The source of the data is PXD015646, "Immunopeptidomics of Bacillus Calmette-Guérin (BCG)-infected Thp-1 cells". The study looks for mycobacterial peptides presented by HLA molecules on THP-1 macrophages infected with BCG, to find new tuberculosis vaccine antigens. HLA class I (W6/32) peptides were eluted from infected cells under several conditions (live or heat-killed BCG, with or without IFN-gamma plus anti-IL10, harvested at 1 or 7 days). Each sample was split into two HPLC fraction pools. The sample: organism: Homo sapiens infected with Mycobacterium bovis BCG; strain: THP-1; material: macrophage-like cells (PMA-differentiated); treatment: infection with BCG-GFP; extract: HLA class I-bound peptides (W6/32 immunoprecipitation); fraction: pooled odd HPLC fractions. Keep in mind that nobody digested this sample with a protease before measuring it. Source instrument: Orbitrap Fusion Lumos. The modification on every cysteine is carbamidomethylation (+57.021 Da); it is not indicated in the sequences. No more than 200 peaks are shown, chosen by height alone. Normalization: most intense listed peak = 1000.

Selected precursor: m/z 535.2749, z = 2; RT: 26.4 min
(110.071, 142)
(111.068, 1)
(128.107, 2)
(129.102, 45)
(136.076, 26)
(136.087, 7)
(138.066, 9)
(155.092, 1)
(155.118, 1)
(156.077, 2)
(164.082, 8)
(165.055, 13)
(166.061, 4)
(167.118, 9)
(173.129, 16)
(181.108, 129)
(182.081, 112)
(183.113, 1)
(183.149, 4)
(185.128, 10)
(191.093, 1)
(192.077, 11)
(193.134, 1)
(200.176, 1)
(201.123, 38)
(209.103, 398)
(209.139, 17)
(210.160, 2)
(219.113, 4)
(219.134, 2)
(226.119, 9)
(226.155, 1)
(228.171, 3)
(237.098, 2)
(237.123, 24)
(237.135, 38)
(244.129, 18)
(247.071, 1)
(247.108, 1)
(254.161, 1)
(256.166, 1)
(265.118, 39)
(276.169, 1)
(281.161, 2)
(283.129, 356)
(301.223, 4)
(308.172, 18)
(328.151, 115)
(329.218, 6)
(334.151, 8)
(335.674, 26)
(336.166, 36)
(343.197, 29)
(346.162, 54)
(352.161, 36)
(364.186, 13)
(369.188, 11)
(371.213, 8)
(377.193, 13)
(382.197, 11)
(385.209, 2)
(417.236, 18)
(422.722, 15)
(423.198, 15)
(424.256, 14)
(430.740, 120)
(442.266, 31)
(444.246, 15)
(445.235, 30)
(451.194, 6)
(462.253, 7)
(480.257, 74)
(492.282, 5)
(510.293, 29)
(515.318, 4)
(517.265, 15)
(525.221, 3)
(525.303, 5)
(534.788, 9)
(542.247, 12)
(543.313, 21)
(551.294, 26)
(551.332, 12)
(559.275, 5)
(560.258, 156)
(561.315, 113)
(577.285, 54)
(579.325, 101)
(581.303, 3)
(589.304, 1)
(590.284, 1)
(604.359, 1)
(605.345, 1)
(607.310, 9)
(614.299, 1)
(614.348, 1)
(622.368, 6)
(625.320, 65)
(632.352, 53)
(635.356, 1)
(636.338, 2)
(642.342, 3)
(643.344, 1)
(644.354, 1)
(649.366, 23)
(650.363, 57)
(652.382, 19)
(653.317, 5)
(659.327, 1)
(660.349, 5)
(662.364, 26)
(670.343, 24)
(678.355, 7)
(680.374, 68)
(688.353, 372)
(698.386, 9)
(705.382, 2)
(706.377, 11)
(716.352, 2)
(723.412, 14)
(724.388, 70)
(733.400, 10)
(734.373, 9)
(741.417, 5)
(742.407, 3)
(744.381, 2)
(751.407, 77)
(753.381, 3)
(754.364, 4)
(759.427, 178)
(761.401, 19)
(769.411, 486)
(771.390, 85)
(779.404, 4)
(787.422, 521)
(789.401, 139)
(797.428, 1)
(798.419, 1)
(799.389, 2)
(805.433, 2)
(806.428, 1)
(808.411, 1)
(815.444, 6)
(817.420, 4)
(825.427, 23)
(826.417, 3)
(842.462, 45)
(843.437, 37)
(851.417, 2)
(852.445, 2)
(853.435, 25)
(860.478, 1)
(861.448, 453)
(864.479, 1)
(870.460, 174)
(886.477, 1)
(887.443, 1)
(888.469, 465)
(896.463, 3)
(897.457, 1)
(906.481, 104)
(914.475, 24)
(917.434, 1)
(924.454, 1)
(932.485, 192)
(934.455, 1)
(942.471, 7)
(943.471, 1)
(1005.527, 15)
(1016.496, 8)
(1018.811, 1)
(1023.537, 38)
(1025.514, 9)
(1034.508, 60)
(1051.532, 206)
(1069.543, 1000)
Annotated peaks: 182.081 = y1 +Y | 283.129 = y2 +T | 382.197 = y3 +V | 510.293 = y4 +K | 625.320 = y5 +D | 724.388 = y6 +V | 861.448 = y7 +H | 932.485 = y8 +A | 209.103 = b2 +HA | 346.162 = b3 +H | 445.235 = b4 +V | 560.258 = b5 +D | 688.353 = b6 +K | 787.422 = b7 +V | 888.469 = b8 +T | 265.118 = y2-H2O | 364.186 = y3-H2O | 492.282 = y4-H2O | 607.310 = y5-H2O | 706.377 = y6-H2O | 843.437 = y7-H2O | 914.475 = y8-H2O | 191.093 = b2-H2O | 328.151 = b3-H2O | 542.247 = b5-H2O | 670.343 = b6-H2O | 335.674 = b6-H2O 2+ | 336.166 = b6-NH3 2+ | 769.411 = b7-H2O | 385.209 = b7-H2O 2+ | 870.460 = b8-H2O | 181.108 = a2 | 417.236 = a4 | 759.427 = a7 | 860.478 = a8 | 1069.543 = prec | 173.129 = int. VT-CO | 183.113 = int. VT-H2O | 200.176 = int. KV-CO | 201.123 = int. VT | 209.139 = int. HV-CO | 228.171 = int. KV | 237.135 = int. HV | 244.129 = int. DK | 308.172 = int. AHV | 329.218 = int. KVT | 343.197 = int. VDK | 352.161 = int. HVD | 423.198 = int. AHVD | 442.266 = int. VDKV | 444.246 = int. DKVT | 480.257 = int. HVDK | 110.071 = H immonium | 136.076 = Y immonium
Hits: {"HAHVDKVTY": "very strong"}
Mods: none; Precursor error: +0.0 ppm; Protein match: 2-oxoglutarate and iron-dependent oxygenase domain-containing protein 3 (OGFOD3, Q6PK18); Position in protein: 228-236